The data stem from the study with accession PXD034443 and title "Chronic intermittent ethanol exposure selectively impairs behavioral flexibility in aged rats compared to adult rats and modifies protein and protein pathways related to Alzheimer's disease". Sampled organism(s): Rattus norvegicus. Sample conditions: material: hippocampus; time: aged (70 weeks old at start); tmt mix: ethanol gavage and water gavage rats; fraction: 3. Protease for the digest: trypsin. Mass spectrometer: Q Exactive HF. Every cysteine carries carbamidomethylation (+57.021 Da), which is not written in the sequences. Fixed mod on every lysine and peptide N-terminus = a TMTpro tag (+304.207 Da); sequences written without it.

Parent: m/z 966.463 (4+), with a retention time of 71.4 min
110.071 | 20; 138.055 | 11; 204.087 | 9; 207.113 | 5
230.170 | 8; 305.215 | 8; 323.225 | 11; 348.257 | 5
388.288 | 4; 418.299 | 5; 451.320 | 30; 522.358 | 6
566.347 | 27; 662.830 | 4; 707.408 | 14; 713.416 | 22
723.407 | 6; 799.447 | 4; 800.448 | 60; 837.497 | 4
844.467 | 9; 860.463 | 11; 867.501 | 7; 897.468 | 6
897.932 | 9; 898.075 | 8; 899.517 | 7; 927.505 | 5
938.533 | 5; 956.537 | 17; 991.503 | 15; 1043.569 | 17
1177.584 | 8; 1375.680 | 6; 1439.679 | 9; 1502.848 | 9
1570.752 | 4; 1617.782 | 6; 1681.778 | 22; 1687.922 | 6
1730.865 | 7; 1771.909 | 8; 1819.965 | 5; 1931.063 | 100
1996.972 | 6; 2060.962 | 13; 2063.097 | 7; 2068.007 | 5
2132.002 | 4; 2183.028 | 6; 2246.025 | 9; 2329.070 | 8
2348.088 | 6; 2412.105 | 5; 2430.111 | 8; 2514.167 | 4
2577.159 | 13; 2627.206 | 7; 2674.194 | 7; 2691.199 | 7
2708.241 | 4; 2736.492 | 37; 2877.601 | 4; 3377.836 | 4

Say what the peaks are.
ion	m/z
y1 +K	451.320
y2 +D	566.347
y3 +F	713.416
y4 +S	800.448
y5 +V	899.517
y6 +G	956.537
y7 +S	1043.569
b4	707.408
b5 +H	844.467
b6 +M[Oxidation]	991.503
b7 +W	1177.584
b8^2+ +F	662.830
b9 +D	1439.679
b11 +NQ	1681.778
b12^2+ +I	897.932
b14 +HE	2060.962
b15 +A	2132.002
b17 +DT	2348.088
b20^3+ +TEN	898.075
y6-H2O	938.533
b6-CH4SO	927.505
b9-CH4SO	1375.680
b11-CH4SO	1617.782
b12-CH4SO	1730.865
b14-CH4SO	1996.972
b15-CH4SO	2068.007
b16-CH4SO	2183.028
b19-CH4SO	2514.167
b20-H2O	2674.194
imm H	110.071
tag ion	305.215

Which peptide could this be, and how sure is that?
MTVAHM[Oxidation]WFDNQIHEADTTENQSGVSFDK, 0.90; or M[Oxidation]TVAHMWFDNQIHEADTTENQSGVSFDK, 0.10
Localization is not certain.

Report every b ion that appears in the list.
b4, b5, b6, b7, b8, b9, b11, b12, b14, b15, b17 and b20.